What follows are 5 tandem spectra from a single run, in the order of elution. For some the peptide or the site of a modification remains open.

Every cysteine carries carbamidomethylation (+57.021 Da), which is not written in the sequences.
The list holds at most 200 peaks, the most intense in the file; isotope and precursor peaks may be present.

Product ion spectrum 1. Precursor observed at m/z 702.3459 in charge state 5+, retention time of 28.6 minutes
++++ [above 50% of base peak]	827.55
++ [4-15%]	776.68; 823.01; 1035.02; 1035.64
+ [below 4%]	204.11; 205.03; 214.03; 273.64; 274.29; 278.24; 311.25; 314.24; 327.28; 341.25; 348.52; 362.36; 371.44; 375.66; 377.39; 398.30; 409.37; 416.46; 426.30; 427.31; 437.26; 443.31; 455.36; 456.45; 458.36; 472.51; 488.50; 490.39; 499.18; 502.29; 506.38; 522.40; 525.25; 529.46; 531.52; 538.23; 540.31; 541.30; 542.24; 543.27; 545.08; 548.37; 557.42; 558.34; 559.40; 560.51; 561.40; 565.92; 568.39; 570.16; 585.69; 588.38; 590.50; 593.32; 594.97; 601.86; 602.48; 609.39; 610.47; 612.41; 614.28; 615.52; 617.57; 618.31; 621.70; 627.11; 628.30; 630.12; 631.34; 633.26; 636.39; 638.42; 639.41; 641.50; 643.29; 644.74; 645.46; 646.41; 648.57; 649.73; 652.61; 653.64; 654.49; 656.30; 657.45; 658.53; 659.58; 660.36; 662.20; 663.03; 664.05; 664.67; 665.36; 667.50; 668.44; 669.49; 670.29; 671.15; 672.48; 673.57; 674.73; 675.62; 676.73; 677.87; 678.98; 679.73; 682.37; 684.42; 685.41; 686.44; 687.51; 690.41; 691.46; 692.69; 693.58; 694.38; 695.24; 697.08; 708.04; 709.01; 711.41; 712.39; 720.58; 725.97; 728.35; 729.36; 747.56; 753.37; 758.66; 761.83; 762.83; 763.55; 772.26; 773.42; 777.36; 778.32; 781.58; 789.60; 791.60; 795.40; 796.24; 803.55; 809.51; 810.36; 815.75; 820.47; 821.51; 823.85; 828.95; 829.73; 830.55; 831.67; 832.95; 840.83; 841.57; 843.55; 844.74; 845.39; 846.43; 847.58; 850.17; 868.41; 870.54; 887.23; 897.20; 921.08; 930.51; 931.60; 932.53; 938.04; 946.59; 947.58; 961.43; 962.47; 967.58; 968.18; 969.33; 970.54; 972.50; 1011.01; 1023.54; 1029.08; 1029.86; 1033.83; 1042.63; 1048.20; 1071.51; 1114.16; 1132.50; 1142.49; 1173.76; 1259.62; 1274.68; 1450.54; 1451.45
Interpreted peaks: -
Rank 1: unassigned
Precursor neutral mass: 3506.693 Da

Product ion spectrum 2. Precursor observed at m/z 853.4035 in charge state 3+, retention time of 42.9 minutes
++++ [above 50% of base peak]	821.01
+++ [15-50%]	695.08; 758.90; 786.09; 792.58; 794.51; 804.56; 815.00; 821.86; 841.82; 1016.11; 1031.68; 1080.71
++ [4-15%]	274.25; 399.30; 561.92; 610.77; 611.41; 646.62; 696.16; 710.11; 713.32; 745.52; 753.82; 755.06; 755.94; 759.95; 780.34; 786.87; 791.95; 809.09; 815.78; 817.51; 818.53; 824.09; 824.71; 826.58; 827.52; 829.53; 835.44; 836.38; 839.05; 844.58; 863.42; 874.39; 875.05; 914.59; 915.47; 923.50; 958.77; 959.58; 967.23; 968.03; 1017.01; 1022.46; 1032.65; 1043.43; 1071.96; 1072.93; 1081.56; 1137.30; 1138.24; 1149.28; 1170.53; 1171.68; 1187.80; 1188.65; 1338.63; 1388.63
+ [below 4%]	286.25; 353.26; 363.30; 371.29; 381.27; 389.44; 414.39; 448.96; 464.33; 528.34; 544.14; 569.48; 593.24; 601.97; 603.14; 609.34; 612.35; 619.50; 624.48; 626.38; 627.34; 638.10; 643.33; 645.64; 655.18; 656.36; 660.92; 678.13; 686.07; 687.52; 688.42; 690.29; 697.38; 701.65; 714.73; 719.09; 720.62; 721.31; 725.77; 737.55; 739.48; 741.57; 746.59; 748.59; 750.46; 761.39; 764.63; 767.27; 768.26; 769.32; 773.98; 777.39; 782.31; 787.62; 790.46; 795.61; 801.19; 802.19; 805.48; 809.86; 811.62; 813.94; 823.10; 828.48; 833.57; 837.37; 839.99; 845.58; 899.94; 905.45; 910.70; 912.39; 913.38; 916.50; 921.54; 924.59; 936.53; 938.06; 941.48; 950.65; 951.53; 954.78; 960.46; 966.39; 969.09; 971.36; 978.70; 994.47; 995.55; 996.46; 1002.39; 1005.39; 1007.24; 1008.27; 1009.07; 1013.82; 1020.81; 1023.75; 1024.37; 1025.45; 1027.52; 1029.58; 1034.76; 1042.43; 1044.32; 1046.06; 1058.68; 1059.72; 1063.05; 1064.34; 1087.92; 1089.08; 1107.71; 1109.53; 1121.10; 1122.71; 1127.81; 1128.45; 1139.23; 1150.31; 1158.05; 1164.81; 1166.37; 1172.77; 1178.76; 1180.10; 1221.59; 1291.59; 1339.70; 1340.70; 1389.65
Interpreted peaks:
- b20++, 1080.71
- y19-H2O++, 1016.11
- b20-NH3++ or b20-H2O++, 1071.96
Rank 1: EEHNISITGQVPGSMYTALMDHK, probability 35%; or anything else, probability 65%
Precursor neutral mass: 2557.189 Da

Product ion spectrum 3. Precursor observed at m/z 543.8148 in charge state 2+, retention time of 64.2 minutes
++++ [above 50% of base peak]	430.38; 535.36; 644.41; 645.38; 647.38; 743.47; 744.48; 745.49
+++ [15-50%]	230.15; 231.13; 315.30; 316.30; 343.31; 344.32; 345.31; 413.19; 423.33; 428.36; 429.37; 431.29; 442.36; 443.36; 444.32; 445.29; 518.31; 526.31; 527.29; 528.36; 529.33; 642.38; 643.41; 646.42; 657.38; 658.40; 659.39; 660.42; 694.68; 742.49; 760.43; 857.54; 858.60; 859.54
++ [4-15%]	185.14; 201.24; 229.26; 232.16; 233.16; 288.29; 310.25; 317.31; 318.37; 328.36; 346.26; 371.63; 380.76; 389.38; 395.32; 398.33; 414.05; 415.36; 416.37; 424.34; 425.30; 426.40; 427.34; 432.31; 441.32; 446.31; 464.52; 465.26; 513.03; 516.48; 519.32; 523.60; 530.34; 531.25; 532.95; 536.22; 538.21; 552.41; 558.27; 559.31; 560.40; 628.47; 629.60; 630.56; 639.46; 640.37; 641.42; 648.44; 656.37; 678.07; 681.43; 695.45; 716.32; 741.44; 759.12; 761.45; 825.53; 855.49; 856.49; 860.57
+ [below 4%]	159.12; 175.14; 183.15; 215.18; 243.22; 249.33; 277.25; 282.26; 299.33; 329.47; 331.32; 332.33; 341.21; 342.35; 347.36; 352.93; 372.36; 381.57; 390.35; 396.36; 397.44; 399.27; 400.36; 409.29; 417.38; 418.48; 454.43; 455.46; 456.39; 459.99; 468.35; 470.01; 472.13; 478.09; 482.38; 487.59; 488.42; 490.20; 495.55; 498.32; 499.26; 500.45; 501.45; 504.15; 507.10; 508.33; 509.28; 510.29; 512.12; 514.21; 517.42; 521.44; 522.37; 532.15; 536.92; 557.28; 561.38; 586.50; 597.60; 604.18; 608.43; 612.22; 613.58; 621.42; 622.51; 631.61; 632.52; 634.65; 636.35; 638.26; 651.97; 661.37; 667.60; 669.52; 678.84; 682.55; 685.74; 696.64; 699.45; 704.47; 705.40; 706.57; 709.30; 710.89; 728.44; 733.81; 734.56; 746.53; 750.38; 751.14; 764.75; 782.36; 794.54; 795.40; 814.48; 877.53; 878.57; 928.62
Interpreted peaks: -
Rank 1: no peptide assigned
Precursor neutral mass: 1085.615 Da

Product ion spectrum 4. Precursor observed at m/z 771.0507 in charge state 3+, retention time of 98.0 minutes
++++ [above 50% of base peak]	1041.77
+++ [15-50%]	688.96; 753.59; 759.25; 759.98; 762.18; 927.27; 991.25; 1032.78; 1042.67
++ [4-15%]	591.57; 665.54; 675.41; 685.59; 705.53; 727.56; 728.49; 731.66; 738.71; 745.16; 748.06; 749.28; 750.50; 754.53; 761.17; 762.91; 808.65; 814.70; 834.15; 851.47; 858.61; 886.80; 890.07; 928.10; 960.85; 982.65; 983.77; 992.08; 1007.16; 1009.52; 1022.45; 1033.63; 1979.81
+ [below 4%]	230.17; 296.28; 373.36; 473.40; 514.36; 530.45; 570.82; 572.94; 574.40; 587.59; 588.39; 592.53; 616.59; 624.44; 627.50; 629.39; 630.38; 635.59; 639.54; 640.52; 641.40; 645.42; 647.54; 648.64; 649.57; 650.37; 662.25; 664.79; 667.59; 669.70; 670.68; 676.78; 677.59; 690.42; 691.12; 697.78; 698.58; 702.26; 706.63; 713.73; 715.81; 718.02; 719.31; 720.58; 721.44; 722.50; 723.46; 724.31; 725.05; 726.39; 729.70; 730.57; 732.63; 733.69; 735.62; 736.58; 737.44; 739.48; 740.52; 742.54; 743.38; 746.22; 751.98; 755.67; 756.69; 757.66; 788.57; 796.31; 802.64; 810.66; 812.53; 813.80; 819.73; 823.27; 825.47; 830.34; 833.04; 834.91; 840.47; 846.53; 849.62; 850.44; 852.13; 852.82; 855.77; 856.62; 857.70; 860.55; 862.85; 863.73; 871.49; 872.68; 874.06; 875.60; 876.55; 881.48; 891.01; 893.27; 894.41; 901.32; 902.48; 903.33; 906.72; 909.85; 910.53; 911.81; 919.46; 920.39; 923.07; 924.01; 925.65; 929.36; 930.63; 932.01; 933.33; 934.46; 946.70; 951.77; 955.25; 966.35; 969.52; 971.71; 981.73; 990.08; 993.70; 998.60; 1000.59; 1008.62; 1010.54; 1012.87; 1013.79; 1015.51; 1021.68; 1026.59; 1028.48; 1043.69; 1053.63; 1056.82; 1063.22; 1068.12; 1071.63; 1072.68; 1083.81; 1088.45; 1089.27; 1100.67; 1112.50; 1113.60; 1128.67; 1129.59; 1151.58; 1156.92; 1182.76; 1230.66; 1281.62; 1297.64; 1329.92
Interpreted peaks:
- y4, 473.40
- y5, 574.40
- y6, 721.44
- y7, 849.62
- y10++, 591.57
- y14++, 834.15
- y15++, 927.27
- y16++, 991.25
- y17++, 1041.77
- b2, 230.17
- b5, 645.42
- b7, 902.48
- b8, 1015.51
- y17-H2O++, 1032.78
- y17-H2O+++, 688.96
- y6 isotope, 722.50
- y7 isotope, 850.44
- b7 isotope, 903.33
Rank 1: TQTQWEQIDFGQQFTPTKK, probability 95%
Elemental formula: C104H155N27O33
Precursor neutral mass: 2310.130 Da

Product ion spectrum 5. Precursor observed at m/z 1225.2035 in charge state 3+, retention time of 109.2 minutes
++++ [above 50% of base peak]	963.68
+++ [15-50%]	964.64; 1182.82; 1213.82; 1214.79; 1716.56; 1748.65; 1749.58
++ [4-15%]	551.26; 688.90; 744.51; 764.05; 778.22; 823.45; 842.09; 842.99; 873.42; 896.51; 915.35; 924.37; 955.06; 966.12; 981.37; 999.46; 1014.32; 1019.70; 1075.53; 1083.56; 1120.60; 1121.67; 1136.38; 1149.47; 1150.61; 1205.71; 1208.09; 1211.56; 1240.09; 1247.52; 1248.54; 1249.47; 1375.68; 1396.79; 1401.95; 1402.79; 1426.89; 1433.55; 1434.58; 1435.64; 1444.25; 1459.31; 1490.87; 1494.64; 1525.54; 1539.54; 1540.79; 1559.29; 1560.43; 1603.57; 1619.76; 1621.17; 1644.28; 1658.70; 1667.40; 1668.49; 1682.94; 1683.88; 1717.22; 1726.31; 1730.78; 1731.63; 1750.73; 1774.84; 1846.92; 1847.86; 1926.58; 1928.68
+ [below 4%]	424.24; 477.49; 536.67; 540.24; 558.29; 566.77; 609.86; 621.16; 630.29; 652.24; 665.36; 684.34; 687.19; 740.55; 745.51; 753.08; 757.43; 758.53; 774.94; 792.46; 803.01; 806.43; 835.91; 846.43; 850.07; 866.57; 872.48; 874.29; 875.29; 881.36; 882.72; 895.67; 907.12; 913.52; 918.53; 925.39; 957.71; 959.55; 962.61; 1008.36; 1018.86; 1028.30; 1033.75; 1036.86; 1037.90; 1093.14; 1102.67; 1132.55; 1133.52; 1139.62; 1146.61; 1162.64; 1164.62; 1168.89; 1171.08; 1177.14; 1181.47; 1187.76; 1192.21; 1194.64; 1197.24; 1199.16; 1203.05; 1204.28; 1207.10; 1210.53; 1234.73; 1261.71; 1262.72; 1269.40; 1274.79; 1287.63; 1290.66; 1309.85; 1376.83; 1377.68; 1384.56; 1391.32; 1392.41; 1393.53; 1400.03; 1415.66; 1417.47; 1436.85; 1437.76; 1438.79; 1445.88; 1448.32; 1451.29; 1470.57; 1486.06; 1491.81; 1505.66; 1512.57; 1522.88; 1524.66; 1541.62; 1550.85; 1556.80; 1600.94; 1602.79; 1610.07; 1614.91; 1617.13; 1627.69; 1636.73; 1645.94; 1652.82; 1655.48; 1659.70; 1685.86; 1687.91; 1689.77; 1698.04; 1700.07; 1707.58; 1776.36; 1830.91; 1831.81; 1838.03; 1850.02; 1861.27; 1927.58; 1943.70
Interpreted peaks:
- y4, 558.29
- y6, 744.51
- y9, 1164.62
- y10, 1261.71
- y11, 1375.68
- y12, 1490.87
- y13, 1603.57
- y16++, 963.68
- y27++, 1667.40
- y29+++, 1182.82
- b6, 757.43
- b9, 1132.55
- b10, 1247.52
- b12, 1433.55
- b13, 1619.76
- b14, 1748.65
- y23++ or b23++, 1401.95
- y6 isotope, 745.51
- b9 isotope, 1133.52
- b10 isotope, 1248.54
- y10 isotope, 1262.72
- y11 isotope, 1376.83
- b12 isotope, 1434.58
- y12 isotope, 1491.81
- b14 isotope, 1749.58
Rank 1: KPDDWDDEMDGEWEPPQIDNPEYKGEWKPK, probability 99%
Elemental formula: C164H229N39O56S
Precursor neutral mass: 3672.589 Da

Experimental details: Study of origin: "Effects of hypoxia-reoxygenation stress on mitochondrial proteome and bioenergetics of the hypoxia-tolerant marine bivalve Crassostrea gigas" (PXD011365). This one is from Magallana gigas. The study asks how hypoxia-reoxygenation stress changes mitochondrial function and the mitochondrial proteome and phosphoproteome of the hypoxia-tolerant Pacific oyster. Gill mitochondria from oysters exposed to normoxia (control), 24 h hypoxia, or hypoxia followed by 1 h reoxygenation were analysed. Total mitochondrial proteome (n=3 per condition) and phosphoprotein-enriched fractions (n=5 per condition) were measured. Conditions of this sample: material: gill mitochondria; extract: phosphoprotein-enriched mitochondrial proteins. Enzymatic digestion was performed using trypsin. Fragmentation method: CID. MS2 resolution: low (0.5 m/z tolerance).